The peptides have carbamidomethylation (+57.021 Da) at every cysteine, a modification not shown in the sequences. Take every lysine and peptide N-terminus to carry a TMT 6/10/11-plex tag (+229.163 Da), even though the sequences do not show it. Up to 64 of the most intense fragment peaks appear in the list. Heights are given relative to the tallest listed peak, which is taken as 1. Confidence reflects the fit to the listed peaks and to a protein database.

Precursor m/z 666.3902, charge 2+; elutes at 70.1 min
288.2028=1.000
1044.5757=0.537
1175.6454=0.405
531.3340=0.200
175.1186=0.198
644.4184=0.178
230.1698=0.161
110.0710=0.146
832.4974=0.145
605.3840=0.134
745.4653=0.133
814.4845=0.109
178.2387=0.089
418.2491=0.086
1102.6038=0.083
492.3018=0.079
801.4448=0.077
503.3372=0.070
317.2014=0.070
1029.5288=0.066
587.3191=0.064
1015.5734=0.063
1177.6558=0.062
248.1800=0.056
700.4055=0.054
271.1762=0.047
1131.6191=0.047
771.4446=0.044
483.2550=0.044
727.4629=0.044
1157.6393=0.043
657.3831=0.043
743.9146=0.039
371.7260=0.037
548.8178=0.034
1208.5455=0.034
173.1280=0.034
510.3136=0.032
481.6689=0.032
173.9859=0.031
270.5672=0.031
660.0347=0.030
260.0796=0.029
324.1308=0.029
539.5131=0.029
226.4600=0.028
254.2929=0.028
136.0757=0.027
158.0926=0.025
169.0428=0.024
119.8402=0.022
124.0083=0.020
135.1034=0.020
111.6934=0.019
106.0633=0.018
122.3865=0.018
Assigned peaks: 175.1186 y1 | 288.2028 y2 | 587.3191 y5 | 801.4448 y7 | 1015.5734 y9 | 317.2014 b1 | 418.2491 b2 | 531.3340 b3 | 644.4184 b4 | 745.4653 b5 | 832.4974 b6 | 1044.5757 b8 | 158.0926 y1-NH3 | 271.1762 y2-NH3 | 483.2550 y4-NH3 | 814.4845 b6-H2O | 503.3372 a3 | 657.3831 parent-H2O++ | 230.1698 intact tag
Putative peptide: STILTSPDLR [99%]
Modified residues: only the fixed ones | Precursor error: -0.1 ppm | Intensity explained: 62% | Neutral mass: 1330.766 Da | Termini: one end was not made by the enzyme | Order taken from the database: P7-D8

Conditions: Sample origin: Felis catus. Enzyme: trypsin. Source instrument: Orbitrap Fusion Lumos.